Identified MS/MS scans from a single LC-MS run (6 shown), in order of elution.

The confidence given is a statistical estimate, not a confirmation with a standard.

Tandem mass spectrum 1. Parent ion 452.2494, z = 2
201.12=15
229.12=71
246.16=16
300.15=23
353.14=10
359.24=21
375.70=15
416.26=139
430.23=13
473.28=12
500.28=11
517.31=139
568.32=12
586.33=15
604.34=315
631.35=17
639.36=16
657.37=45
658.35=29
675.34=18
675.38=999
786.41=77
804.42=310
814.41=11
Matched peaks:
y2 +AR 246.16
y3 +I 359.24
y4 +G 416.26
y5 +T 517.31
y6 +S 604.34
y7 +A 675.38
y8 +E 804.42
b2 +VE 229.12
b3 +A 300.15
y5-NH3 500.28
y6-H2O 586.33
y7-H2O 657.37
y8-H2O 786.41
a2 201.12
Match: VEASTGIAR (confidence 0.99)
Calculated mass: 902.4821 Da
Explained intensity: 93%
Bond coverage: 7 of 8
Neutral mass: 902.484 Da

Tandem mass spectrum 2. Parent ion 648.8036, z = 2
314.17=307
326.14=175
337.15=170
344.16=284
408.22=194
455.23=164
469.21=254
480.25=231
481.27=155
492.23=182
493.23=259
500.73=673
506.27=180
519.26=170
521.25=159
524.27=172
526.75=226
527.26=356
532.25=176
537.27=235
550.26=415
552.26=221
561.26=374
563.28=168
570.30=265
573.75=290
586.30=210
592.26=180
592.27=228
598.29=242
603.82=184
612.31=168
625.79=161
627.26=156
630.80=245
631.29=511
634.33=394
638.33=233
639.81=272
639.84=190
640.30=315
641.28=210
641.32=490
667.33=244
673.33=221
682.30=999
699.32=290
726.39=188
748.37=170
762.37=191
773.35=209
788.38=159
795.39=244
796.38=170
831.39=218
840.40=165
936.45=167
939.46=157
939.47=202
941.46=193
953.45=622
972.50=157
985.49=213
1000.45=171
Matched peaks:
y6 682.30
y7 +I 795.39
y9 +GT 953.45
b4 344.16
b9 831.39
y9-NH3 936.45
y10-H2O++ 532.25
y11-NH3++ 561.26
b4-H2O 326.14
b7-NH3 598.29
prec-H2O++ 639.81
prec-NH3++ 640.30
Match: GTGQGTITDFDGK (confidence 0.90)
Calculated mass: 1295.5994 Da
Explained intensity: 25%
Bond coverage: 4 of 12
Neutral mass: 1295.593 Da

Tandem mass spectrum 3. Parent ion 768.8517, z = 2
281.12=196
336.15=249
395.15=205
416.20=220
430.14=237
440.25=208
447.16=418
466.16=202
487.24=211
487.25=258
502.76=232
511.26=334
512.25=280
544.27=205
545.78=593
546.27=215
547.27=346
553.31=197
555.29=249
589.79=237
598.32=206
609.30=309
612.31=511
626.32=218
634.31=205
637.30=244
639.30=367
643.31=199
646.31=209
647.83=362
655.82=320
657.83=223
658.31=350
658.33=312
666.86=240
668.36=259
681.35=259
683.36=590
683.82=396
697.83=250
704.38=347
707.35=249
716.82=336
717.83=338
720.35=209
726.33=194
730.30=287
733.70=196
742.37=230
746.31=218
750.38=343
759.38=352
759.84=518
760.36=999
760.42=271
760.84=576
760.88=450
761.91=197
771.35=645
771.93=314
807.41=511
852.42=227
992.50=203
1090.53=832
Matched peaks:
y7 750.38
y8 +G 807.41
y10 +PW 1090.53
y10++ 545.78
y13++ +GGS 646.31
b5 447.16
b7 +PW 730.30
y13-H2O++ 637.30
b5-NH3 430.14
prec-H2O++ 759.84
Match: NMGGSPWGTSNVMAK (confidence 0.90)
Calculated mass: 1535.6861 Da
Explained intensity: 21%
Bond coverage: 4 of 14
Neutral mass: 1535.689 Da

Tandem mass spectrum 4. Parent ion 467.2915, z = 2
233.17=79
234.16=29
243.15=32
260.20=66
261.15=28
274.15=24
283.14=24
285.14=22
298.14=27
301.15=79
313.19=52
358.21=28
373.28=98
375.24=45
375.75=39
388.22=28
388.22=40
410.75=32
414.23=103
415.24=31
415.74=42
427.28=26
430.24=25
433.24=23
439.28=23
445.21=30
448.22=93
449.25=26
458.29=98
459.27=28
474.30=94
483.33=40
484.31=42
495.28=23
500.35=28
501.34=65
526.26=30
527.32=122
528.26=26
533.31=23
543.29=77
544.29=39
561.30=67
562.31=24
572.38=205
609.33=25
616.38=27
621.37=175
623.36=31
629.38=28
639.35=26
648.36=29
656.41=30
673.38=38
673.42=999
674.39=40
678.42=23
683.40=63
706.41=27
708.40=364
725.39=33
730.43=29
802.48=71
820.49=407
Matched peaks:
y2 +LK 260.20
y3 +I 373.28
y4 +Q 501.34
y5 +A 572.38
y6 +T 673.42
y7 +F 820.49
y7++ 410.75
b4 433.24
b5 +Q 561.30
b6 +I 674.39
y4-H2O 483.33
y4-NH3 484.31
y7-H2O 802.48
b2-H2O 243.15
b5-H2O 543.29
a2 233.17
a5 533.31
prec-H2O++ 458.29
int(TAQ-H2O) 283.14
int(TAQ) 301.15
int(AQI) 313.19
int(TAQI) 414.23
int(FTAQ) 448.22
Match: LFTAQILK (confidence 0.99)
Calculated mass: 932.5695 Da
Explained intensity: 60%
Bond coverage: 6 of 7
Neutral mass: 932.568 Da

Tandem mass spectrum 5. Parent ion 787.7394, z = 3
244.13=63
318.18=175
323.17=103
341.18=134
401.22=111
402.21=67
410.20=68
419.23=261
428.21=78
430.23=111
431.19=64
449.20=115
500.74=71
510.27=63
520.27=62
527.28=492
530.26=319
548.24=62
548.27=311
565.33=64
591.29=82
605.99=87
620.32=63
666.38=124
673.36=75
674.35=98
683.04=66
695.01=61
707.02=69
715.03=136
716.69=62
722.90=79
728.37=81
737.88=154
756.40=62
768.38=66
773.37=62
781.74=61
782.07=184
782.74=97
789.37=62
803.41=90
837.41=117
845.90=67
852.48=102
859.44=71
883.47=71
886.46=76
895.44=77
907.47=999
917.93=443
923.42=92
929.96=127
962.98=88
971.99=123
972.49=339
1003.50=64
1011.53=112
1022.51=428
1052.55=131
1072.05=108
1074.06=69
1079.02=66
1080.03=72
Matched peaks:
y5 565.33
y6 +T 666.38
y13++ 737.88
y16++ +PLE 907.47
y17++ +E 971.99
y18++ +T 1022.51
y19++ +V 1072.05
b3 +FAV 318.18
b4 +T 419.23
b5 +E 548.27
y17-H2O++ 962.98
b4-H2O 401.22
b5-H2O 530.26
prec-H2O+++ 781.74
prec-NH3+++ 782.07
Match: FAVTEPLESDQLHDITIAAYK (confidence 0.90)
Calculated mass: 2360.1900 Da
Explained intensity: 41%
Bond coverage: 7 of 20
Neutral mass: 2360.196 Da

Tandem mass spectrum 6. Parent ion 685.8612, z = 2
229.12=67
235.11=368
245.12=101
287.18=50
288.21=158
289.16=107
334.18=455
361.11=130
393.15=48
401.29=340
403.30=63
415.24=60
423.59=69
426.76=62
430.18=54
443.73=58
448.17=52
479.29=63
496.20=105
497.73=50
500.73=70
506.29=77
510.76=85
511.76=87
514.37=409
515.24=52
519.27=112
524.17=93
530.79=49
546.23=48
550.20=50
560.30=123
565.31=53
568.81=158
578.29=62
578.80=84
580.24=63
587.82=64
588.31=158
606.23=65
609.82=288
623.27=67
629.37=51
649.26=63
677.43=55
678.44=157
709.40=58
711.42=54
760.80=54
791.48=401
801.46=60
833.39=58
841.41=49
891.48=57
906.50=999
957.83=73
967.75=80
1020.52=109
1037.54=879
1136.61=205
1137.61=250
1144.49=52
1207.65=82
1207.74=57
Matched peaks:
y2 +LR 288.21
y3 +L 401.29
y4 +L 514.37
y5 +Y 677.43
y6 +N 791.48
y7 +D 906.50
y8 +M 1037.54
y8++ 519.27
y9 +V 1136.61
y9++ 568.81
y10 +A 1207.65
b2 +YA 235.11
b3 +V 334.18
b5 +MD 580.24
y8-NH3 1020.52
y8-NH3++ 510.76
y9-NH3++ 560.30
int(MDN) 361.11
y9 isotope 1137.61
Match: YAVMDNYLLLR (confidence 0.99)
Calculated mass: 1369.7064 Da
Explained intensity: 62%
Bond coverage: 9 of 10
Neutral mass: 1369.708 Da

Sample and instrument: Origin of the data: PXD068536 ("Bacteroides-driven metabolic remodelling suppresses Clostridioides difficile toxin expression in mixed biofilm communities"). Species sampled: Phocaeicola dorei CL02T00C15. Digest: trypsin. What were the spectra measured on? timsTOF Pro.